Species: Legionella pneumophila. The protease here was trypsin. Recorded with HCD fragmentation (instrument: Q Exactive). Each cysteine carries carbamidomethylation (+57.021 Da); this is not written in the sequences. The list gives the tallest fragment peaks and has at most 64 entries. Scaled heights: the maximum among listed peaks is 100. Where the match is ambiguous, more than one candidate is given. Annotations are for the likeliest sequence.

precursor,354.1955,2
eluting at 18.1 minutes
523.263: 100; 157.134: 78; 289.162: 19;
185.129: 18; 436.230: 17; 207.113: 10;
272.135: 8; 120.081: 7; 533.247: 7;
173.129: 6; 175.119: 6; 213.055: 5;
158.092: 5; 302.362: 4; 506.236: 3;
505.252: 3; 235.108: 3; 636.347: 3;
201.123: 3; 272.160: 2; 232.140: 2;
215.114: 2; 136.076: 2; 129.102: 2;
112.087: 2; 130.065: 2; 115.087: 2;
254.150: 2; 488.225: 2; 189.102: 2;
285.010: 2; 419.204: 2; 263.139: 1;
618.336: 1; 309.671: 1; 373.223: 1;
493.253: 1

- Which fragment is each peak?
  y1 at 175.119; y2 at 232.140; y3 at 289.162; y4 at 436.230; y5 at 523.263; y6 at 636.347; b2 at 185.129; b3 at 272.160; y1-NH3 at 158.092; y2-NH3 at 215.114; y3-NH3 at 272.135; y4-NH3 at 419.204; y5-H2O at 505.252; y5-NH3 at 506.236; y6-H2O at 618.336; y6-H2O 2+ at 309.671; b3-H2O at 254.150; a2 at 157.134; internal-LS-CO at 173.129; internal-LS at 201.123; internal-SF-CO at 207.113; internal-SF at 235.108; Imm-R-NH3 at 112.087; Imm-F at 120.081

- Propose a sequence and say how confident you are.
    ALSFGGR	0.99

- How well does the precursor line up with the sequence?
  m/z calculated: 354.1954. Resulting error: +0.3 ppm.

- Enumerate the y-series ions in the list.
  y1, y2, y3, y4, y5 and y6.

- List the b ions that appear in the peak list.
  b2 and b3.